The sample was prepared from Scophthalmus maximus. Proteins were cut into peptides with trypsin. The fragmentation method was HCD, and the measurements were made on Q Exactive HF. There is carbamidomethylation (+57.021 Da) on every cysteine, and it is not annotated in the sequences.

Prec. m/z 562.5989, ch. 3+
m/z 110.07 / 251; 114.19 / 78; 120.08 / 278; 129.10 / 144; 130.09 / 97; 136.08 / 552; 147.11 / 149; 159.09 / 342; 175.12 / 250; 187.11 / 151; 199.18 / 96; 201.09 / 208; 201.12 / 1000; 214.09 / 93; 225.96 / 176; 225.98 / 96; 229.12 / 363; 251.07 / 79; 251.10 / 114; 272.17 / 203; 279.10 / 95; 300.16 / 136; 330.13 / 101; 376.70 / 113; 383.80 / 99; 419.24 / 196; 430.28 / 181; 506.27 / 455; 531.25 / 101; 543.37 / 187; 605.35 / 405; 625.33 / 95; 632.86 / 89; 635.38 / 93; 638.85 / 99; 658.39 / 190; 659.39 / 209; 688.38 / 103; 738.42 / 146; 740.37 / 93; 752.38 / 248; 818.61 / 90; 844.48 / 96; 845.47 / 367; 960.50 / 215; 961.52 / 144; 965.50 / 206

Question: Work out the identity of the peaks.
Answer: 175.12 [y1 +R]; 272.17 [y2 +P]; 419.24 [y3 +F]; 506.27 [y4 +S]; 605.35 [y5 +V]; 752.38 [y6 +M(+15.99)]; 376.70 [y6++]; 965.50 [y9 +GGV]; 229.12 [b2 +DL]; 300.16 [b3 +A]; 688.38 [y6-CH4SO]; 201.12 [a2]; 187.11 [internal-VS]; 201.09 [internal-AE]; 330.13 [internal-AEE]; 120.08 [imm(F)]; 136.08 [imm(Y)]

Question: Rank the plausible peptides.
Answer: DLAEEYGGVM(+15.99)VSFPR - confident
Likely co-fragmented peptide: YDWDLLAAR (2+, m/z 561.78): 279.10 [b2]; 430.28 [y4]; 543.37 [y5]; 658.39 [y6]; 844.48 [y7]